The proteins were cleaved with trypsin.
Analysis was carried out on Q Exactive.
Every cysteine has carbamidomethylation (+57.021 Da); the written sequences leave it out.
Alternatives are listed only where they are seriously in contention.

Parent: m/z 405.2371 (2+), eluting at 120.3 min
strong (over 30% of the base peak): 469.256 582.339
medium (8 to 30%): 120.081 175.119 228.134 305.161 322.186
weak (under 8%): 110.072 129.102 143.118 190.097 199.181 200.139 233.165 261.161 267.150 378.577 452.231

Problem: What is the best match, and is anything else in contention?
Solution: GGIIFFR
Conf.: 95%

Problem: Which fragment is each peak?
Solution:
m/z 120.081: immonium F
m/z 175.119: y1
m/z 200.139: a3
m/z 228.134: b3
m/z 233.165: int. IF-CO
m/z 261.161: int. IF
m/z 305.161: y2-NH3
m/z 322.186: y2
m/z 452.231: y3-NH3
m/z 469.256: y3
m/z 582.339: y4

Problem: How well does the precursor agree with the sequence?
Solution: Theoretical m/z 405.2371; mass error +0.1 ppm.